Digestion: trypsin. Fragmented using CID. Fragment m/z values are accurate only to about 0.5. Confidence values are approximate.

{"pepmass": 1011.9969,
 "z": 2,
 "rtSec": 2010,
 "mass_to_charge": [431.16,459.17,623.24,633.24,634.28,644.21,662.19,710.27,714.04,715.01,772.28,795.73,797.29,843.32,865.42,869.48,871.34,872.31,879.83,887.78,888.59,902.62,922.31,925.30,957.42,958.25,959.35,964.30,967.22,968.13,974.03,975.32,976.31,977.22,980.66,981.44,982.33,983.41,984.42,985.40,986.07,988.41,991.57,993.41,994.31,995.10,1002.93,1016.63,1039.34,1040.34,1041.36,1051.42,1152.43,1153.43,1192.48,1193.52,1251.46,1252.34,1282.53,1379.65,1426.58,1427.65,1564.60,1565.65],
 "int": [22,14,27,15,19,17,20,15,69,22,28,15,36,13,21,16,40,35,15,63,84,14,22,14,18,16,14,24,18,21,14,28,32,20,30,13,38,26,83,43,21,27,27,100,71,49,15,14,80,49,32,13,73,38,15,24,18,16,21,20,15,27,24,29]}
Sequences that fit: {"[-17.0265]-QHPIGQQVLGGGASSSSQSSK": "near certain, 99%"}
Molecular formula: C83H135N27O32
Matched intensity: 45%
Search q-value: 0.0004
Residues the ladder does not order: Q1-H2, P3-I4, G5-Q6, G12-A13, S16-K21
Fragment assignments:
431.16 a4 or y4-H2O
459.17 b4
623.24 y6
644.21 b6
710.27 y7
772.28 b7
797.29 y8
843.32 a8
871.34 b8
887.78 y19^2
925.30 y10
964.30 y11-H2O
982.33 y11
983.41 y11 isotope
984.42 b9
985.40 b9 isotope
1002.93 p-H2O^2
1039.34 y12
1040.34 y12 isotope
1152.43 y13
1153.43 y13 isotope
1251.46 y14
1252.34 y14 isotope
1379.65 y15
1564.60 y17
1565.65 y17 isotope